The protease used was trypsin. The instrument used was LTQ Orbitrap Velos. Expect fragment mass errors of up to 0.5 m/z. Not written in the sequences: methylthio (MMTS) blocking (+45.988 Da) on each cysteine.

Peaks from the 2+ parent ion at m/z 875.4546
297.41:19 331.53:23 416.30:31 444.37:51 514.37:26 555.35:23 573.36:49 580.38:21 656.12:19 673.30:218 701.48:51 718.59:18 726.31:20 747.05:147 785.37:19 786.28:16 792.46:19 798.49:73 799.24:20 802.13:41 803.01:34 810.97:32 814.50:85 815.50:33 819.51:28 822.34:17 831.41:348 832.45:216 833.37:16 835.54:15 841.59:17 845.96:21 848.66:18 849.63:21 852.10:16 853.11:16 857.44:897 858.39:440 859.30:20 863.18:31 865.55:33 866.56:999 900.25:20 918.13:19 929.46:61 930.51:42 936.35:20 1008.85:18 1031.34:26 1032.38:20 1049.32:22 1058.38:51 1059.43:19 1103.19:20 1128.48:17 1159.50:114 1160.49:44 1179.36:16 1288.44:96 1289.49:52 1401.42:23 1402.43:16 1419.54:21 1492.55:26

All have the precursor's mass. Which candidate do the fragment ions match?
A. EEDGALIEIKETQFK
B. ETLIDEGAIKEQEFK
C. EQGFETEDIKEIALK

The peptide is EQGFETEDIKEIALK (C).

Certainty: 0.90
Peak assignments: 444.37 y4 | 555.35 y5-H2O | 573.36 y5 | 701.48 y6 | 747.05 y13++ | 810.97 y14++ | 814.50 y7 | 815.50 y7 13C | 866.56 parent-H2O++ | 929.46 y8 | 930.51 y8 13C | 1031.34 b9-H2O | 1049.32 b9 | 1058.38 y9 | 1059.43 y9 13C | 1159.50 y10 or b10-H2O | 1288.44 b11-H2O or y11 | 1419.54 b12 | 1492.55 y13